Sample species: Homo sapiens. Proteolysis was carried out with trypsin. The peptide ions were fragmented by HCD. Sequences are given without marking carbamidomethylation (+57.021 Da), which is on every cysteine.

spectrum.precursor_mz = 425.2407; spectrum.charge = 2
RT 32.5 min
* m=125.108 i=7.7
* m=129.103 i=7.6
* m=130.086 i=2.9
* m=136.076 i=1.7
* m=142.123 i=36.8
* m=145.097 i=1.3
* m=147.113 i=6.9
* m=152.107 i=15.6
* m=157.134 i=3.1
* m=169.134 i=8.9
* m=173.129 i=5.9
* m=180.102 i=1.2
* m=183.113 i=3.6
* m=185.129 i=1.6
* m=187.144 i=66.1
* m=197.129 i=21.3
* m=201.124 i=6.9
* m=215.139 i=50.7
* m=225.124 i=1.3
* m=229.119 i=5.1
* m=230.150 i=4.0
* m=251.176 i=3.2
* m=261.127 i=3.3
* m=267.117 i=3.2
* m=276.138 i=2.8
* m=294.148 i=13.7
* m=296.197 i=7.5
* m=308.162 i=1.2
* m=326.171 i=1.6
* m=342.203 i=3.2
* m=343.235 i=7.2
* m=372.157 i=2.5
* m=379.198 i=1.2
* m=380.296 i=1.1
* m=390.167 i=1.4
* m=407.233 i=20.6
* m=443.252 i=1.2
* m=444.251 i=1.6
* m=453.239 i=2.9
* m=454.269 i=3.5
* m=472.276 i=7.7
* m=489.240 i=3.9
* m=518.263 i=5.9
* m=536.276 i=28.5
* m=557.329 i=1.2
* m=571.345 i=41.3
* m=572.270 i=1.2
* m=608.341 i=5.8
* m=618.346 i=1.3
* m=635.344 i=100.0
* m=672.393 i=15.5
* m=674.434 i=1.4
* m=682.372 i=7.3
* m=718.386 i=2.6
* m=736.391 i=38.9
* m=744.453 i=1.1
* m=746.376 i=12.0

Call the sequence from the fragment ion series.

The neutral mass is 848.467 Da for the 2+ precursor at m/z 425.2407.

y series from the C-terminal end, starting value H2O + H+ (19.018):
y1 147.113: +128.095 = K
y2 294.148: +147.035 = M(+15.99)
y3 407.233: +113.085 = L/I
y4 536.276: +129.043 = E
y5 635.344: +99.068 = V
y6 736.391: +101.047 = T
From the last y ion to the intact peptide (MH+): 113.08 = L/I

The b series goes from the N-terminus, and its starting value is a proton (1.007):
b2 215.139: +214.132 = possibly L/I + T (order not shown)
b4 443.252: +228.113 = possibly D + L/I, or E + V, or M + P (order not shown)
Between the last b ion and the whole peptide (MH+ - H2O): 388.21 = a stretch of undetermined residues

Record: peptide LTVELM(+15.99)K, matched; mass 848.468 Da, calculated. Telling L from I takes more than these masses.

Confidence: 99%
Interpreted peaks: y1 +K at 147.11; y2 +M(+15.99) at 294.15; y3 +L at 407.23; y4 +E at 536.28; y5 +V at 635.34; y6 +T at 736.39; b2 +LT at 215.14; b4 +VE at 443.25; y1-H2O at 129.10; y1-NH3 at 130.09; y2-CH4SO at 230.15; y2-H2O at 276.14; y3-CH4SO at 343.24; y4-CH4SO at 472.28; y4-H2O at 518.26; y5-CH4SO at 571.35; y6-CH4SO at 672.39; y6-H2O at 718.39; b2-H2O at 197.13; b3-H2O at 296.20; a2 at 187.14; internal TV-CO at 173.13; internal TV-H2O at 183.11; internal TV at 201.12; internal VE at 229.12; internal LM(+15.99) at 261.13; internal VEL at 342.20; internal ELM(+15.99)-H2O at 372.16; internal ELM(+15.99) at 390.17; internal VELM(+15.99) at 489.24